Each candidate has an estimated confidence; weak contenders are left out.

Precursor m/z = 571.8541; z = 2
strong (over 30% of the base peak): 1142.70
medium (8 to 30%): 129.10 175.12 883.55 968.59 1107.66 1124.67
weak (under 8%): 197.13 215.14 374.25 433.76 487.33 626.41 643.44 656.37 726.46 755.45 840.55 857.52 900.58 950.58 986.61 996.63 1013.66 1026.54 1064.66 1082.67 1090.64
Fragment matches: 175.12 [y1], 374.25 [y3], 487.33 [y4], 643.44 [y5], 900.58 [y7], 1013.66 [y8], 656.37 [b5], 968.59 [b8], 626.41 [y5-NH3], 755.45 [y6-NH3], 883.55 [y7-NH3], 996.63 [y8-NH3], 950.58 [b8-H2O], 215.14 [a2], 1142.70 [p]
ID: EIKERIAKR [99%]
Modified residues: none
Calculated monoisotopic mass: 1141.6931 Da
Matched intensity: 77%
Source protein: Bridging integrator 2 (BIN2, Q9UBW5)
Position in protein: 134-142
Organism: Homo sapiens
Neutral mass: 1141.694 Da
Residues the ladder does not order: K3-E4, A7-K8

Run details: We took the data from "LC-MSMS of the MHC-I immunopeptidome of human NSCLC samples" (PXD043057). Taxonomy: Homo sapiens. Recorded for this sample: material: lung tumor tissue; clinical group: non-small cell lung carcinoma; extract: MHC class I immunoprecipitation (W6/32), eluted peptides. These are peptides measured without any protease digest. Run on orbitrap.